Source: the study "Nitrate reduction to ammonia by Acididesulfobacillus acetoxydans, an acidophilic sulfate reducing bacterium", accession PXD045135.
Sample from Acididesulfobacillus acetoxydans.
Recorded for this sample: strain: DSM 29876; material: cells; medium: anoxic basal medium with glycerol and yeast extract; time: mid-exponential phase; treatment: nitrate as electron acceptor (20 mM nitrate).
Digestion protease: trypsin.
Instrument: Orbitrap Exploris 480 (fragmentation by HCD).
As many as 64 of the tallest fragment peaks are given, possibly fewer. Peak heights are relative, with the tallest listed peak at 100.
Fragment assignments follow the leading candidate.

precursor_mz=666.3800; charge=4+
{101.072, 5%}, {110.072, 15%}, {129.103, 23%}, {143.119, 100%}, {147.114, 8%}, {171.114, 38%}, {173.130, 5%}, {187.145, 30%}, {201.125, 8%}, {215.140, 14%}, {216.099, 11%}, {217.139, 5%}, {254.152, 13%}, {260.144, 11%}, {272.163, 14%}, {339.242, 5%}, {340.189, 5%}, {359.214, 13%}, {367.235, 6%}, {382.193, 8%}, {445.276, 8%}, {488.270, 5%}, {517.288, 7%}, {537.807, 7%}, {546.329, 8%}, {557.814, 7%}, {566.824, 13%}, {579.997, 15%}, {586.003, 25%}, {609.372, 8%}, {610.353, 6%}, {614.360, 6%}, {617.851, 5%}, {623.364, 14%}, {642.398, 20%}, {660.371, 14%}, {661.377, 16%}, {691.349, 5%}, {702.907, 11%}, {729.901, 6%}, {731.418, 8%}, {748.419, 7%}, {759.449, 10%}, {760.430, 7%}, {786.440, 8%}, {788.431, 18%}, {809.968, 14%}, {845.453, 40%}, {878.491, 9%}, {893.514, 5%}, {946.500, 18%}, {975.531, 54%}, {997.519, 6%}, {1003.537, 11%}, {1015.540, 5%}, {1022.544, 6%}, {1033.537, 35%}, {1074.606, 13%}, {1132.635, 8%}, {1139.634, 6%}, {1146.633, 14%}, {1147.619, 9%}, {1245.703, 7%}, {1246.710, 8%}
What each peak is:
ion	m/z
y1 +K	147.114
y4 +GLQ	445.276
y5 +T	546.329
y6 +N	660.371
y7 +A	731.418
y8 +G	788.431
y9 +G	845.453
y10 +T	946.500
y11 +S	1033.537
y12 +L	1146.633
y13 +V	1245.703
y22^2	1139.634
y24^2 +TL	1246.710
b2 +AV	171.114
b3 +T	272.163
y1-18	129.103
y11-18	1015.540
b3-18	254.152
b4-18	367.235
a2	143.119
int. VT-28	173.130
int. TL-28	187.145
int. VT	201.125
int. TL	215.140
int. NT	216.099
int. PLE	340.189
int. PLEHVD	691.349
imm(Q)	101.072
imm(H)	110.072
Top candidate: AVTLPLEHVDKITVLSTGGANTGLQK, 99%
PTMs: none | Monoisotopic mass: 2661.4701 Da | Precursor error: +7.8 ppm | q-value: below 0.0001 | Source protein: Flotillin, C-terminal domain protein (DEACI_0823, A0A8S0WWC2) | Protein's organism: Acididesulfobacillus acetoxydans | Measured neutral mass: 2661.491 Da | Order not shown by the fragments: A1-V2, P5-T13, G23-Q25